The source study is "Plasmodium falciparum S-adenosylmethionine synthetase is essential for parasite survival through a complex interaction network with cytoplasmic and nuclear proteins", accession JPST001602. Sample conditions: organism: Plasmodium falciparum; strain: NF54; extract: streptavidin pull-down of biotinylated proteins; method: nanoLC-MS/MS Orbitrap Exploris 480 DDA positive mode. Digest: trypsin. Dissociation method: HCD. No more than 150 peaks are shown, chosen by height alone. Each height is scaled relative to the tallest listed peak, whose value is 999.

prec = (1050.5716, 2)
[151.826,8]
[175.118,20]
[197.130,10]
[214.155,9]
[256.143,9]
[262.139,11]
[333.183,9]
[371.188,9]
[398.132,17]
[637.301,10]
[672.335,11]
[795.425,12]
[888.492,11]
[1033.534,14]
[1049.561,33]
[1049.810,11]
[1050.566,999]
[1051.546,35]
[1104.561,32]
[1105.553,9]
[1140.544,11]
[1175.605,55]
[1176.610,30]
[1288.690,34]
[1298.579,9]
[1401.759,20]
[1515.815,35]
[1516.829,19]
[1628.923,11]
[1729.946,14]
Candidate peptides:
  QIETINLIASENLTNTAVR (prob. 99%)
Mods: none | Molecular formula: C89H154N26O32 | Precursor error: +3.0 ppm | Share of listed intensity explained: 86% | Backbone bonds with an ion: 9 of 18 | Measured neutral mass: 2099.129 Da
Marked peaks: 1050.566 = prec²⁺, 1175.605 = y11, 1515.815 = y14, 1288.690 = y12, 1104.561 = y10, 1176.610 = y11 M+1, 175.118 = y1, 1401.759 = y13, 1516.829 = y14 M+1, 1729.946 = y16, 795.425 = b7-NH3, 888.492 = y8, 1628.923 = y15, 214.155 = a2, 371.188 = b3